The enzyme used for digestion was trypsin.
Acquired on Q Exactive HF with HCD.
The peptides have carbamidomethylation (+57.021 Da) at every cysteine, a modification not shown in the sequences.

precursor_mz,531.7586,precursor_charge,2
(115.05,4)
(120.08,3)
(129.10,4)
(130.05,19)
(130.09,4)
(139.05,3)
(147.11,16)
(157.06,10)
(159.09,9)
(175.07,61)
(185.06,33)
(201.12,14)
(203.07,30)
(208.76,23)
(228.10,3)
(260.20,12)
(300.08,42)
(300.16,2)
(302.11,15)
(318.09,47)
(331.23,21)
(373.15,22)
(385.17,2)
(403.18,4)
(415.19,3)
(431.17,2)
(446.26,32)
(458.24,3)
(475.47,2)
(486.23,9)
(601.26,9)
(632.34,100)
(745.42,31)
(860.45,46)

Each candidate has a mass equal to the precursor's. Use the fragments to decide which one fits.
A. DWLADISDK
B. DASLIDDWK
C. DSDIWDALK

C, which is DSDIWDALK. How many b and y ions match? 5 for A, 1 for B and 10 for C.

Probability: 99%
Peak assignments:
129.10  y1-H2O
130.09  y1-NH3
147.11  y1
159.09  W immonium
175.07  a2
185.06  b2-H2O
203.07  b2
260.20  y2
300.08  b3-H2O
318.09  b3
331.23  y3
373.15  internal-WDA
403.18  a4
431.17  b4
446.26  y4
486.23  internal-IWDA
632.34  y5
745.42  y6
860.45  y7